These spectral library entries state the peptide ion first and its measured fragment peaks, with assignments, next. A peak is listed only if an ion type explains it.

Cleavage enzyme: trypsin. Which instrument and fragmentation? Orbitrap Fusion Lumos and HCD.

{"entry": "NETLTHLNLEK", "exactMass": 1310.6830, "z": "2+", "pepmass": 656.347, "peaks": [
  {"mz": 854.471, "height": 1.000, "ann": "y7"},
  {"mz": 1068.600, "height": 0.766, "ann": "y9"},
  {"mz": 244.092, "height": 0.582, "ann": "b2"},
  {"mz": 967.554, "height": 0.523, "ann": "y8"},
  {"mz": 753.425, "height": 0.426, "ann": "y6"},
  {"mz": 216.097, "height": 0.408, "ann": "a2"},
  {"mz": 534.806, "height": 0.375, "ann": "y9 2+"},
  {"mz": 327.129, "height": 0.367, "ann": "b3-H2O"},
  {"mz": 147.112, "height": 0.323, "ann": "y1"},
  {"mz": 129.102, "height": 0.286, "ann": "y1-H2O"},
  {"mz": 503.282, "height": 0.256, "ann": "y4"},
  {"mz": 345.139, "height": 0.254, "ann": "b3"},
  {"mz": 647.837, "height": 0.248, "ann": "precursor-NH3 2+"},
  {"mz": 616.366, "height": 0.245, "ann": "y5"},
  {"mz": 809.411, "height": 0.212, "ann": "b7"},
  {"mz": 130.086, "height": 0.193, "ann": "y1-NH3"},
  {"mz": 226.081, "height": 0.168, "ann": "b2-H2O"},
  {"mz": 427.741, "height": 0.160, "ann": "y7 2+"},
  {"mz": 923.463, "height": 0.142, "ann": "b8"},
  {"mz": 258.145, "height": 0.131, "ann": "y2-H2O"},
  {"mz": 1165.583, "height": 0.129, "ann": "b10"},
  {"mz": 647.347, "height": 0.118, "ann": "precursor-H2O 2+"},
  {"mz": 1036.536, "height": 0.116, "ann": "b9"},
  {"mz": 276.155, "height": 0.115, "ann": "y2"},
  {"mz": 440.213, "height": 0.099, "ann": "b4-H2O"}
]}
Confidence: 0.99

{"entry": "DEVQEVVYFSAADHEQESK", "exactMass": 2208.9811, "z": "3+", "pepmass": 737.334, "peaks": [
  {"mz": 245.076, "height": 1.000, "ann": "b2"},
  {"mz": 217.081, "height": 0.523, "ann": "a2"},
  {"mz": 1101.479, "height": 0.438, "ann": "y10"},
  {"mz": 1248.547, "height": 0.430, "ann": "y11"},
  {"mz": 1411.609, "height": 0.342, "ann": "y12"},
  {"mz": 706.309, "height": 0.336, "ann": "y12 2+"},
  {"mz": 357.177, "height": 0.260, "ann": "internal EVQ"},
  {"mz": 755.844, "height": 0.257, "ann": "y13 2+"},
  {"mz": 869.898, "height": 0.230, "ann": "y15 2+"},
  {"mz": 805.878, "height": 0.203, "ann": "y14 2+ iso1"},
  {"mz": 228.134, "height": 0.196, "ann": "internal VQ"},
  {"mz": 943.410, "height": 0.195, "ann": "y8"},
  {"mz": 1014.447, "height": 0.189, "ann": "y9"},
  {"mz": 258.108, "height": 0.165, "ann": "internal QE"},
  {"mz": 624.778, "height": 0.163, "ann": "y11 2+"},
  {"mz": 805.378, "height": 0.161, "ann": "y14 2+"},
  {"mz": 344.145, "height": 0.156, "ann": "b3"},
  {"mz": 1510.678, "height": 0.147, "ann": "y13"},
  {"mz": 234.144, "height": 0.125, "ann": "y2"},
  {"mz": 933.929, "height": 0.125, "ann": "y16 2+"},
  {"mz": 872.372, "height": 0.104, "ann": "y7"},
  {"mz": 456.245, "height": 0.102, "ann": "internal VQEV"},
  {"mz": 499.214, "height": 0.101, "ann": "y9-NH3 2+"},
  {"mz": 551.244, "height": 0.092, "ann": "y10 2+"},
  {"mz": 229.118, "height": 0.082, "ann": "internal EV"},
  {"mz": 601.247, "height": 0.082, "ann": "b5"},
  {"mz": 983.963, "height": 0.080, "ann": "y17 2+ iso1"},
  {"mz": 491.247, "height": 0.079, "ann": "y4"},
  {"mz": 235.144, "height": 0.078, "ann": "internal VY-CO"},
  {"mz": 201.123, "height": 0.077, "ann": "internal EV-CO"},
  {"mz": 924.922, "height": 0.076, "ann": "y16-H2O 2+"},
  {"mz": 211.107, "height": 0.075, "ann": "internal EV-H2O"},
  {"mz": 328.186, "height": 0.065, "ann": "internal EVV"},
  {"mz": 339.166, "height": 0.062, "ann": "internal EVQ-H2O"},
  {"mz": 860.892, "height": 0.056, "ann": "y15-H2O 2+"},
  {"mz": 983.464, "height": 0.054, "ann": "y17 2+"},
  {"mz": 620.290, "height": 0.054, "ann": "y5"},
  {"mz": 263.139, "height": 0.045, "ann": "internal VY"},
  {"mz": 230.113, "height": 0.042, "ann": "internal SAA"},
  {"mz": 1230.533, "height": 0.039, "ann": "y11-H2O"},
  {"mz": 602.283, "height": 0.039, "ann": "y5-H2O"}
]}
Confidence: 0.99

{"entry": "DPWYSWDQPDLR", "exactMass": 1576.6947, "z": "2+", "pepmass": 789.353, "peaks": [
  {"mz": 1016.478, "height": 1.000, "ann": "y8"},
  {"mz": 159.091, "height": 0.563, "ann": "imm W"},
  {"mz": 399.166, "height": 0.476, "ann": "b3"},
  {"mz": 288.202, "height": 0.439, "ann": "y2"},
  {"mz": 1179.537, "height": 0.437, "ann": "y9"},
  {"mz": 628.341, "height": 0.394, "ann": "y5"},
  {"mz": 500.281, "height": 0.240, "ann": "y4"},
  {"mz": 929.446, "height": 0.222, "ann": "y7"},
  {"mz": 185.092, "height": 0.197, "ann": "a2"},
  {"mz": 213.086, "height": 0.155, "ann": "b2"},
  {"mz": 1365.625, "height": 0.154, "ann": "y10"},
  {"mz": 743.365, "height": 0.141, "ann": "y6"},
  {"mz": 175.118, "height": 0.080, "ann": "y1"},
  {"mz": 284.139, "height": 0.079, "ann": "internal PW"},
  {"mz": 562.228, "height": 0.078, "ann": "b4"},
  {"mz": 611.313, "height": 0.073, "ann": "y5-NH3"},
  {"mz": 649.261, "height": 0.073, "ann": "b5"},
  {"mz": 534.236, "height": 0.064, "ann": "a4"},
  {"mz": 483.254, "height": 0.057, "ann": "y4-NH3"},
  {"mz": 381.156, "height": 0.055, "ann": "b3-H2O"},
  {"mz": 371.170, "height": 0.049, "ann": "a3"},
  {"mz": 256.145, "height": 0.047, "ann": "internal PW-CO"},
  {"mz": 136.076, "height": 0.045, "ann": "imm Y"}
]}
Confidence: 0.99

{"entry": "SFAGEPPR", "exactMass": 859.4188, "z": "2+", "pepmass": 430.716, "peaks": [
  {"mz": 207.112, "height": 1.000, "ann": "a2"},
  {"mz": 626.323, "height": 0.803, "ann": "y6"},
  {"mz": 369.223, "height": 0.358, "ann": "y3"},
  {"mz": 555.287, "height": 0.300, "ann": "y5"},
  {"mz": 235.107, "height": 0.210, "ann": "b2"},
  {"mz": 175.119, "height": 0.153, "ann": "y1"},
  {"mz": 120.080, "height": 0.139, "ann": "imm F"},
  {"mz": 352.197, "height": 0.081, "ann": "y3-NH3"},
  {"mz": 272.171, "height": 0.033, "ann": "y2"}
]}
Confidence: 0.99

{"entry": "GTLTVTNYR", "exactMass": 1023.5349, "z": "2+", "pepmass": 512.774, "peaks": [
  {"mz": 753.388, "height": 1.000, "ann": "y6"},
  {"mz": 652.341, "height": 0.610, "ann": "y5"},
  {"mz": 136.075, "height": 0.573, "ann": "imm Y"},
  {"mz": 553.272, "height": 0.521, "ann": "y4"},
  {"mz": 175.118, "height": 0.406, "ann": "y1"},
  {"mz": 254.150, "height": 0.229, "ann": "b3-H2O"},
  {"mz": 452.223, "height": 0.206, "ann": "y3"},
  {"mz": 131.081, "height": 0.181, "ann": "a2"},
  {"mz": 159.076, "height": 0.167, "ann": "b2"}
]}
Confidence: 0.99